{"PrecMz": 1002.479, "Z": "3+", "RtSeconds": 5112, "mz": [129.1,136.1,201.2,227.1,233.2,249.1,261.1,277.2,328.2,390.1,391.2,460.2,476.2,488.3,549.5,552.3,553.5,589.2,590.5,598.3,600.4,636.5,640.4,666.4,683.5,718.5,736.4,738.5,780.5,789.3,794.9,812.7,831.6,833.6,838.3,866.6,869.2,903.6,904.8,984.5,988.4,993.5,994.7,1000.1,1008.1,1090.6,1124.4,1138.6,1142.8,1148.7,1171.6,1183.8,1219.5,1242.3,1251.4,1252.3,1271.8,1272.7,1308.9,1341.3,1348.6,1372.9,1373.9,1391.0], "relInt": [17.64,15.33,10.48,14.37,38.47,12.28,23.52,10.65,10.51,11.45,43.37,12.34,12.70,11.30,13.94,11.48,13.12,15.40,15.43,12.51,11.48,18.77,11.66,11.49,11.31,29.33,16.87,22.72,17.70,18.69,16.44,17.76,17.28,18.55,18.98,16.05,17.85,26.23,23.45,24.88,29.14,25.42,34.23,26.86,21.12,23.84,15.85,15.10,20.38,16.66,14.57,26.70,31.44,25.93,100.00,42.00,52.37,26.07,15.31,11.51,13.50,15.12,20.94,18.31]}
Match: FLESYATDNEKM[Oxidation]TSTPETLLEEIEAK
Match confidence: high
Mods: oxidation on M12
Molecular formula: C130H205N29O50S
Explained intensity: 28%
Bonds covered: 10 of 25
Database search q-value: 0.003
Protein match: Regulator of nonsense transcripts 3B (UPF3B, Q9BZI7)
Taxon: Homo sapiens
Precursor neutral mass: 3004.415 Da
Order taken from the database: F1-L2, S4-Y5, A6-T7, D8-S14, P16-L19, I23-K26
Identified fragments: y1-H2O = 129.1, immonium Y = 136.1, y2-NH3 = 201.2, a2 = 233.2, b2 = 261.1, b3 = 390.1, y4 = 460.2, y5 = 589.2, y11^2 = 636.5, b5 = 640.4, y6 = 718.5, b7 = 812.7, y7 = 831.6, y21^2 = 1183.8, y11 = 1271.8, y11 isotope = 1272.7, y23^2 = 1308.9, y12 = 1372.9

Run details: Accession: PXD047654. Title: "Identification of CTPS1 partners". The sample was taken from Homo sapiens. Conditions of this sample: strain: HEK293T; material: cells; extract: GFP-Trap immunoprecipitate, on-bead tryptic digest. Peptides were produced with trypsin as the protease. Instrument: Orbitrap Fusion; fragmentation: HCD. The fragment scans are low resolution (about ±0.5 m/z).